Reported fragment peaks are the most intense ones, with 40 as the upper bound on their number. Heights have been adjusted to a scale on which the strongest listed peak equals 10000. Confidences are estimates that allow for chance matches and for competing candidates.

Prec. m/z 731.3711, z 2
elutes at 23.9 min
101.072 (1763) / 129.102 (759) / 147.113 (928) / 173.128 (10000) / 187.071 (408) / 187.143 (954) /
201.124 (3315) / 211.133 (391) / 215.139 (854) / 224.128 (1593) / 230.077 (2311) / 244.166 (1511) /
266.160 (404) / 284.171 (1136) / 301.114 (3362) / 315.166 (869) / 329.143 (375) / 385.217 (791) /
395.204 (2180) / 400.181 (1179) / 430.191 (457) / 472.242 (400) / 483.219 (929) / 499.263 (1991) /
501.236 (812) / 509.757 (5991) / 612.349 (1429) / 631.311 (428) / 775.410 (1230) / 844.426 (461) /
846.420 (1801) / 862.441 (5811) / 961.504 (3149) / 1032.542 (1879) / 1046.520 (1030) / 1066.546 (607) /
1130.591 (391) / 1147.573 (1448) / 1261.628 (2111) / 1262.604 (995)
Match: TVNDAVSYINTHK 99%
Modified residues: none
Elemental formula: C63H100N18O22
Monoisotopic mass: 1460.7260 Da
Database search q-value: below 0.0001
Observed mass: 1460.728 Da
Residues whose order the peaks leave open: T1-V2
Fragment annotation:
- 129.10: y1-H2O
- 147.11: y1
- 173.13: a2
- 187.07: internal DA
- 201.12: b2
- 230.08: internal ND
- 266.16: y2-H2O
- 284.17: y2
- 301.11: internal NDA
- 315.17: b3
- 329.14: internal VND
- 385.22: y3
- 400.18: internal VNDA
- 430.19: b4
- 483.22: b5-H2O
- 499.26: y4
- 501.24: b5
- 612.35: y5
- 631.31: y11++
- 775.41: y6
- 844.43: y7-H2O
- 862.44: y7
- 961.50: y8
- 1032.54: y9
- 1147.57: y10
- 1261.63: y11

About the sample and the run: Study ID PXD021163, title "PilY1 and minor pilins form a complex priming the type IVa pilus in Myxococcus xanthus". Derived from Myxococcus xanthus DK 1622. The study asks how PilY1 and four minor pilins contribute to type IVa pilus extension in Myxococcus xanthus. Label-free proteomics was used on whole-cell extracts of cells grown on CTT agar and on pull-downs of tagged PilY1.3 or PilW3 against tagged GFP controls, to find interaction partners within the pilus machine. The sample: strain: DK1622 derivative. Proteins were digested with trypsin. Source instrument: Q Exactive.